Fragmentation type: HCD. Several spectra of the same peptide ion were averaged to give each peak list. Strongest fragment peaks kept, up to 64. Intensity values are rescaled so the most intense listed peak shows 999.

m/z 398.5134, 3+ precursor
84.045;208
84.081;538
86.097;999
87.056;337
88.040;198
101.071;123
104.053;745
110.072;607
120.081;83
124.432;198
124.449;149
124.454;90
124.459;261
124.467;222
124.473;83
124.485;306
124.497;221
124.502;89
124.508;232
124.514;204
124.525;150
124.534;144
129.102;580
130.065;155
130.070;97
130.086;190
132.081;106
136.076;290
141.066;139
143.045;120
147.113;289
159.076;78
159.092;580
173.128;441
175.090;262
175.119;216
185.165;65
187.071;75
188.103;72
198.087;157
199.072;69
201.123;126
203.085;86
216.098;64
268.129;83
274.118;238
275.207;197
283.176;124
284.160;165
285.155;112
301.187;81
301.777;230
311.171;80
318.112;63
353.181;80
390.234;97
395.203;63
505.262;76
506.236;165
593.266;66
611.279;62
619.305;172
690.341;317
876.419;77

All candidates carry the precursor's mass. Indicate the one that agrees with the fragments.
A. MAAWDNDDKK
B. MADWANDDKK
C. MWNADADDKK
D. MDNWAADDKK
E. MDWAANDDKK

Best fit: B
Matching b and y ions: 7 for A, 9 for B, 5 for C, 4 for D and 6 for E.

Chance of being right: 99%
Annotation:
  84.081 imm K-NH3
  87.056 imm N
  88.040 imm D
  104.053 imm M
  129.102 y1-H2O+
  130.086 y1-NH3+
  147.113 y1+
  159.092 imm W
  175.090 a2+
  203.085 b2+
  275.207 y2+
  318.112 b3+
  390.234 y3+
  505.262 y4+
  619.305 y5+
  690.341 y6+
  876.419 y7+